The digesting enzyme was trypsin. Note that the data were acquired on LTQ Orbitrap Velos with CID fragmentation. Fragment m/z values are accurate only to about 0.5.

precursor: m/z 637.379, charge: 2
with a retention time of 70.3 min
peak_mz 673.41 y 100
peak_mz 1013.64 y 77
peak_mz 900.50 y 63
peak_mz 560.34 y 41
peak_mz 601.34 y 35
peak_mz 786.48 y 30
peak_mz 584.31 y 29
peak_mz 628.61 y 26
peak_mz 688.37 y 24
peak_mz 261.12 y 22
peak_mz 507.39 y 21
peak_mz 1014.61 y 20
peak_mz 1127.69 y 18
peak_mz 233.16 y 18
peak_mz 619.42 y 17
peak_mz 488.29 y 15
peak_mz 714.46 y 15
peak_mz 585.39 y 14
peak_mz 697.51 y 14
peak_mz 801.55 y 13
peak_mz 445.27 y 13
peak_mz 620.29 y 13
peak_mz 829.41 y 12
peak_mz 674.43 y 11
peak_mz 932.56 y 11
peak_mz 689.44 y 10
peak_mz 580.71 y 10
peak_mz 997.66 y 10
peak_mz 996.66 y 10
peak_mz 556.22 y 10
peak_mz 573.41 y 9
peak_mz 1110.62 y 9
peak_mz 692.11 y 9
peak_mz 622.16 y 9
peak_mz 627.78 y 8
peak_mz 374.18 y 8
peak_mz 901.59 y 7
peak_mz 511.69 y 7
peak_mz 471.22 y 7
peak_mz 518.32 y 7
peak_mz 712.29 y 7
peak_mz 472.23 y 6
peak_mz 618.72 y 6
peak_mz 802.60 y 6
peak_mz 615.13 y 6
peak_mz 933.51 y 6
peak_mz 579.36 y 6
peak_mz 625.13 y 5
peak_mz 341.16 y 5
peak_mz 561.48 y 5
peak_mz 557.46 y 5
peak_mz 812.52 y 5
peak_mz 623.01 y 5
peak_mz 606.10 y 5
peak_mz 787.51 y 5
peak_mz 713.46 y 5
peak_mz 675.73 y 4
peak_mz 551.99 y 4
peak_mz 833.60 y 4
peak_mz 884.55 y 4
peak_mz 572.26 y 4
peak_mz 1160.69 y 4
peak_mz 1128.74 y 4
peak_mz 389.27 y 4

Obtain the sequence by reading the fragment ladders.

The precursor ion at m/z 637.379 carries charge 2+, so its neutral mass is 1272.743 Da.

From a start of water plus a proton (19.018), the y ions read from the C-terminal end:
y ion 445.27: +426.25 = an open gap
y ion 560.34: +115.07 = D
y ion 673.41: +113.07 = L/I
y ion 786.48: +113.07 = L/I
y ion 900.50: +114.02 = N
y ion 1013.64: +113.14 = L/I
y ion 1160.69: +147.05 = F
Taking the last y ion from MH+ leaves 113.06 = L/I

Series: b; read from: N-terminus; start: a proton (1.007):
b2 261.12: +260.11 = a gap that may be E + M, or F + L/I, or L/I + M(+15.99), or P + Y (this step gives no order)
b3 374.18: +113.06 = L/I
b4 488.29: +114.11 = N
b5 601.34: +113.05 = L/I
b6 714.46: +113.12 = L/I
b7 829.41: +114.95 = D
b9 1014.61: +185.20 = a gap that may be A + N, or G + K/Q (this step gives no order)
b10 1127.69: +113.08 = L/I
Delta mass, final b ion to full peptide (MH+ minus water): 128.05 = K/Q

From these steps alone: LFLNLLD{185.20}L(K/Q). Read L as L or I.

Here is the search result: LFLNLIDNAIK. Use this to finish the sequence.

Gap 185.20 -> NA (185.080)
The peptide's calculated mass is 1272.744 Da.

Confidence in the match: secure
Ion assignments: 673.41: y6 | 1013.64: y9 | 900.50: y8 | 560.34: y5 | 601.34: b5 | 786.48: y7 | 584.31: b5-NH3 | 628.61: precursor-H2O^2+ | 261.12: b2 | 507.39: y9^2+ | 1014.61: b9 | 1127.69: b10 | 233.16: a2 | 488.29: b4 | 714.46: b6 | 585.39: b5-NH3 13C | 697.51: b6-NH3 | 445.27: y4 | 829.41: b7 | 674.43: y6 13C | 996.66: y9-NH3 or b9-H2O | 573.41: a5 | 1110.62: b10-NH3 | 374.18: b3 | 901.59: y8 13C | 471.22: b4-NH3 | 561.48: y5 13C | 812.52: b7-NH3 | 787.51: y7 13C | 1160.69: y10 | 1128.74: b10 13C